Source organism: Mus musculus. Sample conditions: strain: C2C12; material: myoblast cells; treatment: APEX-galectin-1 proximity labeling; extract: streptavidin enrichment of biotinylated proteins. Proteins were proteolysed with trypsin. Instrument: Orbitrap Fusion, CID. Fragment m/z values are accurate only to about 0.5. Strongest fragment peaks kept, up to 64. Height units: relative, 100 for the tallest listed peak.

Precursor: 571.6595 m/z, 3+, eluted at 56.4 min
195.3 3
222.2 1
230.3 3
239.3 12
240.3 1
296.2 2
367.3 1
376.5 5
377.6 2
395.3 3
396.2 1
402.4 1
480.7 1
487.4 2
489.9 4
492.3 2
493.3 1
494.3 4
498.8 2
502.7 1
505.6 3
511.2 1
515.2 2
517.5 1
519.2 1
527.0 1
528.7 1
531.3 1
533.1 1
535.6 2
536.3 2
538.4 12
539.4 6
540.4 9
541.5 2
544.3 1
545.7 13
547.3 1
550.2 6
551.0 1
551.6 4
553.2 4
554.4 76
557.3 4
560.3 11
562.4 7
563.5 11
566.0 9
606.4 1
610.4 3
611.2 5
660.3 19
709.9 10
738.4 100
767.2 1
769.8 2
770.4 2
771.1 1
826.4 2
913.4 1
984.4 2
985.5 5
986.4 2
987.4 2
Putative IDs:
1) THGVVIQPAYK[+229.1629]DR: 95%
Modified residues: a TMT 6/10/11-plex tag on K11
Precursor mass error: -0.3 ppm
Explained intensity: 43%
Cleavages seen: 6 of 12
From protein: OX-2 membrane glycoprotein (Cd200, O54901)
Protein positions: 81-93
Organism: Mus musculus
Neutral mass: 1711.957 Da
Peaks accounted for: {"239.3": "b2", "395.3": "b4", "489.9": "y6 2+", "494.3": "b5", "538.4": "y12 3+", "566.0": "precursor-H2O 3+", "610.4": "y8 2+", "660.3": "y9 2+", "709.9": "y10 2+", "738.4": "y11 2+"}